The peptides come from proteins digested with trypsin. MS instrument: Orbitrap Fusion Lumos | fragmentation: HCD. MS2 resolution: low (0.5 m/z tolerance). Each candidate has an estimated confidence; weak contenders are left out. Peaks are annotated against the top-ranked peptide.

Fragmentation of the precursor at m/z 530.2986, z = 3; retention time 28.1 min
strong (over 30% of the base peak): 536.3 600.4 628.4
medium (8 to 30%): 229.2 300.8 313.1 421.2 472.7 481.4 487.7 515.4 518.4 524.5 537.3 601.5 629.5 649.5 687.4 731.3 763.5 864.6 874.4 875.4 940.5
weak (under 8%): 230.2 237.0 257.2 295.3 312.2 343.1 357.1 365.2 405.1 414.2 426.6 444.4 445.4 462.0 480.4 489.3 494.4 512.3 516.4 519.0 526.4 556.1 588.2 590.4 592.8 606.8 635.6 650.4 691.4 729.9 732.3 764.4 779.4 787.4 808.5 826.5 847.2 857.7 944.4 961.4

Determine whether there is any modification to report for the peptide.
None to report.

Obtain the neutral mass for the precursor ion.
That works out to 1587.874 Da: (m/z − 1.00728) × 3.

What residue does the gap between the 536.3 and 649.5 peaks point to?
The spacing comes out at 113.2. That corresponds to leucine or isoleucine (L/I), residue mass 113.1.

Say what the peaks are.
628.4: b6; 536.3: y4; 600.4: a6; 763.5: y6; 629.5: b6 isotope; 481.4: y8++; 649.5: y5; 864.6: y7; 515.4: b5; 421.2: y3; 524.5: p-H2O+++; 940.5: b9; 537.3: y4 isotope; 518.4: y4-H2O or b10-H2O++; 764.4: y6 isotope; 826.5: b8; 650.4: y5 isotope; 516.4: b5 isotope

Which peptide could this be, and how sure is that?
- TRISGLPTNIDFVR, confident, 99%

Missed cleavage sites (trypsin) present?
The chain stayed uncut after R2, which makes 1.

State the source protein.
Methylcrotonoyl-CoA carboxylase subunit alpha, mitochondrial (mccc-1, O45430), residues 426 to 439.